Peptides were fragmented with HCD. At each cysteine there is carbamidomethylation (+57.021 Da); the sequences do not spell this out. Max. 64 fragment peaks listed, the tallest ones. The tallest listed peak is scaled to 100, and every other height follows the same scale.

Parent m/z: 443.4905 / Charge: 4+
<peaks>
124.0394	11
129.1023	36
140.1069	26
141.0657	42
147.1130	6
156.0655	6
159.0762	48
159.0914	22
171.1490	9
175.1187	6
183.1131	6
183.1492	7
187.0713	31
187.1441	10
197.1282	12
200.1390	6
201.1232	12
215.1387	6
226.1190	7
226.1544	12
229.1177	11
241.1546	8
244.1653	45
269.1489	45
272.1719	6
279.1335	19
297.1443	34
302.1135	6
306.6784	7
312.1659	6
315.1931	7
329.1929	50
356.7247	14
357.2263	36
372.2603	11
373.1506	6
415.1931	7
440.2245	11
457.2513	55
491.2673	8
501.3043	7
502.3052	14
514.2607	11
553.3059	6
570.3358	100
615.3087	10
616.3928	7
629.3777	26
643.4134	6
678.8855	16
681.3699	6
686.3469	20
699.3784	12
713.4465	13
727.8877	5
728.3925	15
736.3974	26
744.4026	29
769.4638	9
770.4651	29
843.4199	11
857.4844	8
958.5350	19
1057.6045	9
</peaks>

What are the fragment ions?
y1 at 147.1130; y2 at 244.1653; y3 at 372.2603; y5 at 629.3777; y5^2 at 315.1931; y6 at 744.4026; y7 at 857.4844; y8 at 958.5350; y9 at 1057.6045; y12^2 at 678.8855; y13^2 at 736.3974; y13^3 at 491.2673; b2 at 187.0713; y1-H2O at 129.1023; y2-H2O at 226.1544; y5-NH3^2 at 306.6784; y13-NH3^2 at 727.8877; a2 at 159.0762; DWA internal at 373.1506; DGNK internal at 415.1931; immonium W at 159.0914

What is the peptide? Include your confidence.
GEIDGNKVTLDWAKPK [almost certain, 99%]